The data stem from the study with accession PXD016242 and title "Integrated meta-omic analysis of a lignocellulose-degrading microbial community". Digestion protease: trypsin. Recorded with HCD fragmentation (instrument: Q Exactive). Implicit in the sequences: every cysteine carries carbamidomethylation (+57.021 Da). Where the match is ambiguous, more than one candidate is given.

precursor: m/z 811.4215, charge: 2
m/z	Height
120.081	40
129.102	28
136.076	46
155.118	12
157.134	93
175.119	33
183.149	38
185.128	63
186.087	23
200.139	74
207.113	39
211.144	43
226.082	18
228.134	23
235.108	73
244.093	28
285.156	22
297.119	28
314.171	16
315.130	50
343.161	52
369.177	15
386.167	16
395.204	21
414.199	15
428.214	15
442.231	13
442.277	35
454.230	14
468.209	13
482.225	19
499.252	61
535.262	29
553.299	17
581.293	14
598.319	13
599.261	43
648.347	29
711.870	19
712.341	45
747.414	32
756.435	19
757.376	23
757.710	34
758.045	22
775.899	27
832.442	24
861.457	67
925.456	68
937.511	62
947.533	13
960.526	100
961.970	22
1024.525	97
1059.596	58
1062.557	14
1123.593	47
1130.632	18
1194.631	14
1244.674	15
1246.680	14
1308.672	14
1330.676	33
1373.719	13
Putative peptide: AIENAVVNVLGM(ox)GYR
Conf.: confident, 99%
Modified residues: oxidation on M12
Chemical formula: C70H116N20O22S
Precursor mass error: -0.6 ppm
Explained intensity: 57%
Cleavages seen: 11 of 14
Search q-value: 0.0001
Protein: 3-isopropylmalate dehydrogenase (leuB, A3DHI2)
Protein positions: 319-333
Taxon: Acetivibrio thermocellus
Order not fixed by the main ion series: N8-V9, G11-M12, G13-Y14
Peak labels:
  136.076 imm. Y
  157.134 a2
  175.119 y1
  185.128 b2
  285.156 int NAV
  297.119 int ENA-H2O
  314.171 b3
  315.130 int ENA
  395.204 y3
  414.199 int ENAV
  428.214 b4
  482.225 b5-NH3
  499.252 b5
  535.262 y5-CH4SO
  581.293 b6-NH3
  598.319 b6
  599.261 y5
  648.347 y6-CH4SO
  712.341 y6
  747.414 y7-CH4SO
  775.899 y14++
  861.457 y8-CH4SO
  925.456 y8
  960.526 y9-CH4SO
  1024.525 y9
  1059.596 y10-CH4SO
  1123.593 y10
  1130.632 y11-CH4SO
  1194.631 y11
  1244.674 y12-CH4SO
  1308.672 y12
  1373.719 y13-CH4SO